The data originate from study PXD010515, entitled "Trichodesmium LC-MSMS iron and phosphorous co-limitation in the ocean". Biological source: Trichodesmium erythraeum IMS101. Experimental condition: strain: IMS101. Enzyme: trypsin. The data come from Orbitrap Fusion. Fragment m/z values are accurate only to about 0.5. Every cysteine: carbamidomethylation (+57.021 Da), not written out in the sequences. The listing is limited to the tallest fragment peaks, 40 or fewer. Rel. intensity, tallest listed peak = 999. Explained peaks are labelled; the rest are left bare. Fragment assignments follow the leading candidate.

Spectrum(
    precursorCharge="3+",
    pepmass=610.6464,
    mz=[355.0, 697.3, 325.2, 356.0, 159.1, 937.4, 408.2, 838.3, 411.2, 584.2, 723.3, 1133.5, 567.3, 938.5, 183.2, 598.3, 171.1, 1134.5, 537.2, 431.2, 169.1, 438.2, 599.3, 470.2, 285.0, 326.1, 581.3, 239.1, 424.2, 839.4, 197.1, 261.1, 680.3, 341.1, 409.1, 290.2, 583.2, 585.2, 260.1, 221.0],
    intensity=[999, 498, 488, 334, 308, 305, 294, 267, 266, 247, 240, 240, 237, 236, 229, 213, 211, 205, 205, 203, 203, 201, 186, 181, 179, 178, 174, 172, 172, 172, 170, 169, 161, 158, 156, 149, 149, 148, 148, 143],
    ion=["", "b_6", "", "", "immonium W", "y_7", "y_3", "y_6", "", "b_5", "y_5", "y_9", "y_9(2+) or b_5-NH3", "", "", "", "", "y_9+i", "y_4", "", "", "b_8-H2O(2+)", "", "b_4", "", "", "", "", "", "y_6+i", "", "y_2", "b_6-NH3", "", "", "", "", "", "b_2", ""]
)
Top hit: VCPINLPVVDWEFNK
Match probability: 99%
Alternatives: none in contention
Modifications: only the fixed ones
Calculated monoisotopic mass: 1828.9182 Da
Explained intensity: 43%
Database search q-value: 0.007
From protein: NAD(P)H-quinone oxidoreductase subunit I (ndhI, Q115G6)
Residues: 73-87
Measured neutral mass: 1828.917 Da